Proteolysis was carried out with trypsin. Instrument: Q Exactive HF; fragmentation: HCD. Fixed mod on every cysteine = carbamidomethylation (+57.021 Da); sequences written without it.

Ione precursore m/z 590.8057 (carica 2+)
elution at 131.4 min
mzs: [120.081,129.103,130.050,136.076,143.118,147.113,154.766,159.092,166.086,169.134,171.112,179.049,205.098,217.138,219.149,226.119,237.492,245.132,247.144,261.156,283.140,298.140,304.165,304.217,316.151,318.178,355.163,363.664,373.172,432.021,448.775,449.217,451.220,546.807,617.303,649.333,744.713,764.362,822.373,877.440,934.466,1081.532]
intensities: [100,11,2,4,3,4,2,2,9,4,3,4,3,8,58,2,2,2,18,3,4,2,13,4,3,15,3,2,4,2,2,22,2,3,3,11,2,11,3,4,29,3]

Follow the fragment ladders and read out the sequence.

With m/z 590.8057 and charge 2+, the precursor has a neutral mass of 1179.597 Da.

y ions, from the C-terminus, starting at water plus a proton (19.018):
y1 147.113: +128.095 = K
y2 261.156: +114.043 = N
y3 318.178: +57.022 = G
y4 449.217: +131.039 = M
y6 649.333: +200.116 = possibly L/I + S, or T + V
y7 764.362: +115.029 = D
y8 877.440: +113.078 = L/I
y9 934.466: +57.026 = G
y10 1081.532: +147.066 = F
Spacing between the final y ion and MH+: 99.07 = V

b ions read from the N-terminal end; the starting point is a proton (1.007):
b2 247.144: +246.137 = possibly F + V
b3 304.165: +57.021 = G

The steps fix VFGLD<gap 200.116>MGNK, where a mass stands for residues that they leave open. Any L could be I.

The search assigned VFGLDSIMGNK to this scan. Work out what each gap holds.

200.116 = SI (calculated 200.116)
Peptide mass: 1179.596 Da (calculated).

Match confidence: almost certain
Annotated peaks: {"147.113": "y1", "261.156": "y2", "318.178": "y3", "449.217": "y4", "649.333": "y6", "764.362": "y7", "877.440": "y8", "934.466": "y9", "1081.532": "y10", "247.144": "b2", "304.165": "b3", "129.103": "y1-H2O", "219.149": "a2", "143.118": "int(GL-CO)", "171.112": "int(GL)", "205.098": "int(FG)", "217.138": "int(IM-CO)", "245.132": "int(IM)", "298.140": "int(LDS-H2O)", "316.151": "int(LDS)", "373.172": "int(GLDS)", "120.081": "imm(F)"}